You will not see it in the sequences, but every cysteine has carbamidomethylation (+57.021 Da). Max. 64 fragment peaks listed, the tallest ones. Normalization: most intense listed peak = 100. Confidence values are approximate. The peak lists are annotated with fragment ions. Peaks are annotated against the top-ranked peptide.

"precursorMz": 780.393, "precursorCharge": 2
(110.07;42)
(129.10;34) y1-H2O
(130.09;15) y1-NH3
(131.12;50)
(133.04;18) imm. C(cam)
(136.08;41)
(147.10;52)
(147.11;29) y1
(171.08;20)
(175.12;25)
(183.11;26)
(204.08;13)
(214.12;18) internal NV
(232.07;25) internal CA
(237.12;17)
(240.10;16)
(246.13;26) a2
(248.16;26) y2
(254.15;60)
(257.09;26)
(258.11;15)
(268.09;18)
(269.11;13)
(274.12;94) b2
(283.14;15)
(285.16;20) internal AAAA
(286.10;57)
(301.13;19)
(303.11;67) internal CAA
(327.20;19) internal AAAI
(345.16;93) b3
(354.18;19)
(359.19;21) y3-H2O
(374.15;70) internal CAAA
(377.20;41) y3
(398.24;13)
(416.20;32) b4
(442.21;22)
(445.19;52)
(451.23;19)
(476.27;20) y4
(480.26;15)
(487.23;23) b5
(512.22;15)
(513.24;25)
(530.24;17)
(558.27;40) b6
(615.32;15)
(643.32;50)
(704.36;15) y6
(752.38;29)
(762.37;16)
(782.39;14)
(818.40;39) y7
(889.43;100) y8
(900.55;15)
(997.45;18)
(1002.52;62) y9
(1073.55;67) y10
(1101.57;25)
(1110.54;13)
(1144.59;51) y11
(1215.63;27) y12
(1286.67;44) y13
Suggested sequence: ICAAAAIANNNVETK
P(correct): 0.99
Chemical formula: C64H110N20O23S | Share of listed intensity explained: 55% | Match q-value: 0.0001 | Neutral mass: 1558.771 Da

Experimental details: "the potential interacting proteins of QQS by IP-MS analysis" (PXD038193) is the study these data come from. Derived from Arabidopsis thaliana. Experimental condition: material: anthers; time: flower stage 12-15; genotype: wild type; extract: anti-FLAG immunoprecipitation. Enzyme: trypsin. Instrument: LTQ, HCD.